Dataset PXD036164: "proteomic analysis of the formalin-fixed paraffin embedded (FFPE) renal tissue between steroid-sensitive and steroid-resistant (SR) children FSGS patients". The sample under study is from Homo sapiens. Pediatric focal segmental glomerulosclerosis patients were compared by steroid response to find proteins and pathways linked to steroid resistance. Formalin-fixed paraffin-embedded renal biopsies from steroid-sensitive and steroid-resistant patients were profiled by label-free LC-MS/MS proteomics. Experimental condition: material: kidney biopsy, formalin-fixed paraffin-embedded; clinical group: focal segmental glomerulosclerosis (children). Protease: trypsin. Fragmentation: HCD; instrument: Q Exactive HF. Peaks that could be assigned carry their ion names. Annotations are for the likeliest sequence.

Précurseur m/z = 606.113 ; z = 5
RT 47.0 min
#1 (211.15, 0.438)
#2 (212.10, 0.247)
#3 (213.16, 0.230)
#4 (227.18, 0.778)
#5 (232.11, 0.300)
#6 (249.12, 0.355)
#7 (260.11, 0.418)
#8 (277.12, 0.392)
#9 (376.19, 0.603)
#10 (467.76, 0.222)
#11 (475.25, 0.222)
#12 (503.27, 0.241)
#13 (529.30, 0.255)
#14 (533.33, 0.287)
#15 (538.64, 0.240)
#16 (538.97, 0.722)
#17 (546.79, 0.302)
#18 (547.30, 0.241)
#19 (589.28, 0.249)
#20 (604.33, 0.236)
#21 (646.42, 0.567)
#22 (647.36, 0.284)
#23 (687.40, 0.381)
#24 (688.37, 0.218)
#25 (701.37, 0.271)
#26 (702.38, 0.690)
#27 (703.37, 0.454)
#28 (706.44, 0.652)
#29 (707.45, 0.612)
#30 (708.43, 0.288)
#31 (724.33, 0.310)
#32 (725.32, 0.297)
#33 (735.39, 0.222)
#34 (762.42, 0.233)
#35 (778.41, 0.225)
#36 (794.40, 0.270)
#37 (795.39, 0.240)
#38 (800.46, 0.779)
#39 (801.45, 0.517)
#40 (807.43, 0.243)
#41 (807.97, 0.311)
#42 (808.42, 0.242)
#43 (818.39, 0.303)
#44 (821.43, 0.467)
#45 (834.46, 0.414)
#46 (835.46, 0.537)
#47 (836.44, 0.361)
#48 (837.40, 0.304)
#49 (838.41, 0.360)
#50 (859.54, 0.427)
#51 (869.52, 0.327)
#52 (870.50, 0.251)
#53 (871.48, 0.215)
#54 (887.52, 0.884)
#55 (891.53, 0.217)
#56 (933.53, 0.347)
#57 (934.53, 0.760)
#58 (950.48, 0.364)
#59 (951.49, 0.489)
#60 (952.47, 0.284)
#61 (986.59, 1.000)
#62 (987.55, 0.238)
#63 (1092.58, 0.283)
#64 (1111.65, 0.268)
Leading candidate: no confident match